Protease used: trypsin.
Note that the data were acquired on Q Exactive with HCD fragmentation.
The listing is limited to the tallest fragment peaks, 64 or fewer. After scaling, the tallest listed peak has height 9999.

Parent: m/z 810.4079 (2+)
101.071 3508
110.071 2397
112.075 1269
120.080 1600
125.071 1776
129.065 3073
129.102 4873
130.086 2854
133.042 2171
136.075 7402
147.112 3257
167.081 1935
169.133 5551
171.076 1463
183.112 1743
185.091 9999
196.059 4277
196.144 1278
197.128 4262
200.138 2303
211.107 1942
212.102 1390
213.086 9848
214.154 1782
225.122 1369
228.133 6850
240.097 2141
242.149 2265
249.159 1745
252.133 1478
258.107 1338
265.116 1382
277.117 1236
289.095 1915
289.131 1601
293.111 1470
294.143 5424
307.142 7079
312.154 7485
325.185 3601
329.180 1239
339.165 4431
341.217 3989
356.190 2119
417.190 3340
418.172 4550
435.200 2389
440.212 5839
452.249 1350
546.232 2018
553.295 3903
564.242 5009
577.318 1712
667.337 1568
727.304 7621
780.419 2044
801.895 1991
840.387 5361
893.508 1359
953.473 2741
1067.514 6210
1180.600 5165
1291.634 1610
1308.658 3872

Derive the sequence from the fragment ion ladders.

Precursor: m/z 810.4079; charge: 2+; neutral mass: 1618.801 Da.

y series read C-terminus first; origin at water plus a proton (19.018):
y1 147.112: +128.094 = K
y2 307.142: +160.030 = C(+57.02)
y3 435.200: +128.058 = Q
y4 564.242: +129.042 = E
y5 727.304: +163.062 = Y
y6 840.387: +113.083 = L/I
y7 953.473: +113.086 = L/I
y8 1067.514: +114.041 = N
y9 1180.600: +113.086 = L/I
y10 1308.658: +128.058 = Q
From the final y ion to the whole peptide (MH+): 311.15 = a stretch that the mass alone does not identify

Reading the b ions from the N-terminus, with a proton (1.007) as the start:
b2 213.086: +212.079 = a gap that could be D + P
b3 312.154: +99.068 = V
b4 440.212: +128.058 = Q
b5 553.295: +113.083 = L/I
b6 667.337: +114.042 = N
b7 780.419: +113.082 = L/I
b8 893.508: +113.089 = L/I

Combined: [212.079]VQLNLLYEQC[Carbamidomethyl]K. These steps give only the mass of each gap. Leu and Ile weigh the same, so both are written L.

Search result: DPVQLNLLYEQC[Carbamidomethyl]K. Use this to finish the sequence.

The gap of 212.079 is DP, calculated 212.080.
Whole peptide: calculated 1618.802 Da, measured 1618.801.

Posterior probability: 99%
Annotated peaks:
101.071  imm(Q)
129.102  y1-H2O
130.086  y1-NH3
133.042  imm(C(cam))
136.075  imm(Y)
147.112  y1
169.133  int(PV-CO)
185.091  a2
197.128  int(PV)
200.138  int(VQ-CO)
213.086  b2
214.154  int(QL-CO)
228.133  int(VQ)
240.097  int(EQ-H2O)
242.149  int(QL)
258.107  int(EQ)
265.116  int(YE-CO)
289.095  int(QC[Carbamidomethyl])
289.131  y2-H2O
293.111  int(YE)
294.143  b3-H2O
307.142  y2
312.154  b3
325.185  int(PVQ)
341.217  int(VQL)
356.190  int(QLN)
417.190  y3-H2O
418.172  y3-NH3
435.200  y3
440.212  b4
546.232  y4-H2O
553.295  b5
564.242  y4
667.337  b6
727.304  y5
780.419  b7
801.895  prec-NH3²⁺
840.387  y6
893.508  b8
953.473  y7
1067.514  y8
1180.600  y9
1291.634  y10-NH3
1308.658  y10